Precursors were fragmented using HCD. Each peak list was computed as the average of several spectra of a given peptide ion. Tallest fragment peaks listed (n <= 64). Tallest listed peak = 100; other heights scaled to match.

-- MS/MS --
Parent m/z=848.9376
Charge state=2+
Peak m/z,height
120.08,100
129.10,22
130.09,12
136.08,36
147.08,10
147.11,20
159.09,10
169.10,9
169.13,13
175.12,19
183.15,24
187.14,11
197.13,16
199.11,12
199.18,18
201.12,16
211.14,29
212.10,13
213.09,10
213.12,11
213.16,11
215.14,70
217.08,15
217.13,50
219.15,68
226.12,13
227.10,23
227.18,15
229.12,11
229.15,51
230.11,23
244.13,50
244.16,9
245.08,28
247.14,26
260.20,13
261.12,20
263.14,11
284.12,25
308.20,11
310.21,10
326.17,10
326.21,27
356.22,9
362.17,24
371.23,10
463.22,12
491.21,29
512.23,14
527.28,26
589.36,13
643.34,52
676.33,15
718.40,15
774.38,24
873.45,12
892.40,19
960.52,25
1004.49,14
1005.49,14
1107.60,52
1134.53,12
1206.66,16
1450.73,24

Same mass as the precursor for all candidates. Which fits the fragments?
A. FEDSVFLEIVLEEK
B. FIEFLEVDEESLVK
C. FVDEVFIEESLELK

C, that is, FVDEVFIEESLELK.

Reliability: almost certain
Assignments: imm. F at 120.08; a2 at 219.15; y9 at 1107.60; b4 at 491.21; b2 at 247.14; y8 at 960.52; b3 at 362.17; y12 at 1450.73; y1-H2O at 129.10; y1 at 147.11; y10 at 1206.66; y6 at 718.40; y5 at 589.36; y2 at 260.20; y1-NH3 at 130.09; a4 at 463.22; y3-H2O at 371.23; int LEL at 356.22